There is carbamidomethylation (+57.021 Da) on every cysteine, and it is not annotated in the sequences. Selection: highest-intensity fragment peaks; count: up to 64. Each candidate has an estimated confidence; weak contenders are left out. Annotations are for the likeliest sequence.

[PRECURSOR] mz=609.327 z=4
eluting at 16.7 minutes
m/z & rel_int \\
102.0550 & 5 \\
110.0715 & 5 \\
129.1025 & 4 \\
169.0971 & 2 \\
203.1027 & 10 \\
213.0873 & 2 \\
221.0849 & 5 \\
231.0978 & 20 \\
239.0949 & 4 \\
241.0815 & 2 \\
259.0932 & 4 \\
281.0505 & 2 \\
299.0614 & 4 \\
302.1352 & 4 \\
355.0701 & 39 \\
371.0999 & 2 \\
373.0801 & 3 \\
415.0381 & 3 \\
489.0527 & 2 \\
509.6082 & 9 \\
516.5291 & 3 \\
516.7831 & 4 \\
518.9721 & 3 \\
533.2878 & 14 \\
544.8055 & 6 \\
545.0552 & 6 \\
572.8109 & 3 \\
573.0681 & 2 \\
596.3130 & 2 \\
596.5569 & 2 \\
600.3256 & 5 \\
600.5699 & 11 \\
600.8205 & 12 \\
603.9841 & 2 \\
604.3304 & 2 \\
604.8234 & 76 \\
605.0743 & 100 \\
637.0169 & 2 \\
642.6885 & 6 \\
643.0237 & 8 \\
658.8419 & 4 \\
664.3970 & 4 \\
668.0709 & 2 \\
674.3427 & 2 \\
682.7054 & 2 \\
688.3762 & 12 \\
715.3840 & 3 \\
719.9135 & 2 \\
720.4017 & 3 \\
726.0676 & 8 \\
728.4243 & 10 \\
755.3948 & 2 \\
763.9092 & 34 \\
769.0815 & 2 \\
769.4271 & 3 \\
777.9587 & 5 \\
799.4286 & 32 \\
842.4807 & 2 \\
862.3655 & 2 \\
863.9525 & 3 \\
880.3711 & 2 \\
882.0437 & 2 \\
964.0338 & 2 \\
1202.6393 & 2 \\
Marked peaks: 102.0550 -> a1, 110.0715 -> Imm-H, 231.0978 -> a2, 241.0815 -> b2-H2O, 259.0932 -> b2, 518.9721 -> y12^3, 544.8055 -> y17^4, 545.0552 -> y17^4+i, 604.8234 -> parent-H2O^4, 605.0743 -> parent-NH3^4, 642.6885 -> y15^3, 643.0237 -> y15^3+i, 664.3970 -> y10^2, 674.3427 -> y5, 688.3762 -> y16^3, 719.9135 -> y11-NH3^2, 720.4017 -> b17^3, 726.0676 -> y17^3, 728.4243 -> y11^2, 769.0815 -> y18^3, 769.4271 -> y6-H2O, 777.9587 -> y12^2, 842.4807 -> y13^2, 862.3655 -> b7-H2O, 880.3711 -> b7
Top hit: EELHNQEVQKRKQLELRQE (confident)
Molecular formula: C102H172N34O35 | Calculated mass: 2433.2724 Da | Explained intensity: 55% | Backbone bonds with an ion: 10 of 18 | Protein: Non-POU domain-containing octamer-binding protein (NONO, Q15233) | Residues: 327-345 | Species: Homo sapiens | Precursor neutral mass: 2433.279 Da | Residues whose order the peaks leave open: N5-Q6, K10-L14, E15-R17, Q18-E19

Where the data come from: The sample material stems from Homo sapiens. Sample conditions: genotype: CPE knockout. No protease digestion was performed before the peptides were measured. The peptides were measured on Orbitrap Exploris 480.